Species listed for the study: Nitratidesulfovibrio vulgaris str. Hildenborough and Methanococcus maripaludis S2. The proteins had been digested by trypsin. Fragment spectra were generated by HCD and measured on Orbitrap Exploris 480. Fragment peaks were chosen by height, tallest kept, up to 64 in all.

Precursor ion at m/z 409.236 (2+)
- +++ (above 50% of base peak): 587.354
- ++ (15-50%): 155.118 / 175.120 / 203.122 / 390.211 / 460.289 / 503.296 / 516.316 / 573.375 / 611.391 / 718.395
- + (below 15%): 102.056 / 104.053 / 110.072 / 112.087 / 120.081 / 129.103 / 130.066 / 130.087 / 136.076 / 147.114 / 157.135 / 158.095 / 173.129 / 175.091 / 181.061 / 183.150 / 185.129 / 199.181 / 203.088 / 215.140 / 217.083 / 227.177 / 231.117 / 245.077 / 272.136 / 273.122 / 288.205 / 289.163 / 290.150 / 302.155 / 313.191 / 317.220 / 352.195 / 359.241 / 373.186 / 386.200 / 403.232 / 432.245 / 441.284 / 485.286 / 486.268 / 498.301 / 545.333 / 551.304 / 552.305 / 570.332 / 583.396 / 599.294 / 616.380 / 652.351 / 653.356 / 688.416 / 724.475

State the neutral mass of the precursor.
Neutral mass: 816.457 Da; formula: (m/z − 1.00728) × 2.

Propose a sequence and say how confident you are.
VMALLDR - 99%

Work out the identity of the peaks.
104.053 is imm M; 112.087 is imm R-NH3; 157.135 is int. AL-CO; 158.095 is y1-NH3; 175.091 is int. MA-CO; 175.120 is y1; 185.129 is int. AL; 199.181 is int. LL-CO; 203.088 is int. MA; 203.122 is a2; 227.177 is int. LL; 231.117 is b2; 272.136 is y2-H2O; 273.122 is y2-NH3; 290.150 is y2; 302.155 is b3; 403.232 is y3; 498.301 is y4-H2O; 516.316 is y4; 570.332 is y5-NH3; 587.354 is y5; 718.395 is y6

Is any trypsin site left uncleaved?
There are none.

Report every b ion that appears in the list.
b2 and b3.